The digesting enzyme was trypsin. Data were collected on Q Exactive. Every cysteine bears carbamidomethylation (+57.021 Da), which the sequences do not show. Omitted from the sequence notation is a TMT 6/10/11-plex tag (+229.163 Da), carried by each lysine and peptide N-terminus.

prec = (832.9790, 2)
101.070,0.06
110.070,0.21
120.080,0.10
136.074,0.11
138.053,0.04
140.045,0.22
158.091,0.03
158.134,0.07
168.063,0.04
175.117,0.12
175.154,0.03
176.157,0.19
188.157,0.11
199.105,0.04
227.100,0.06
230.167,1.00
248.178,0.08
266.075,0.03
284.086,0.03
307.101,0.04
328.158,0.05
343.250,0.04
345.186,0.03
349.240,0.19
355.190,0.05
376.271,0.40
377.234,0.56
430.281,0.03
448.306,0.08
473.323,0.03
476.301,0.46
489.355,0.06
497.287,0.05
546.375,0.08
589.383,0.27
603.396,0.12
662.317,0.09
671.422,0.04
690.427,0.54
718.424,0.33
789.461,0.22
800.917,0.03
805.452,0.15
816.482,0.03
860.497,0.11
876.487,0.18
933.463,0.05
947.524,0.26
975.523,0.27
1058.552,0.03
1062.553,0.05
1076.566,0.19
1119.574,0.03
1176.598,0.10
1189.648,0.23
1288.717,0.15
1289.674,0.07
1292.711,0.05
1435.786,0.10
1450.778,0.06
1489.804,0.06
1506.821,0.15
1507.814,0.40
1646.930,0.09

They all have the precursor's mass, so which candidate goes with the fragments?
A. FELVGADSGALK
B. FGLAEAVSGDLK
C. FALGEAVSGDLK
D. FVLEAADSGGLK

D, which is FVLEAADSGGLK. Matched b and y ion counts: 8 for A, 6 for B, 6 for C and 22 for D.

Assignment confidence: confident, 99%
Peak annotations:
120.08  imm F
230.17  cleaved tag
349.24  a_1
376.27  y_1
377.23  b_1
448.31  a_2
476.30  b_2
489.36  y_2
546.38  y_3
589.38  b_3
603.40  y_4
690.43  y_5
718.42  b_4
789.46  b_5
805.45  y_6
860.50  b_6
876.49  y_7
947.52  y_8
975.52  b_7
1058.55  y_9-18
1062.55  b_8
1076.57  y_9
1119.57  b_9
1176.60  b_10
1189.65  y_10
1288.72  y_11
1289.67  b_11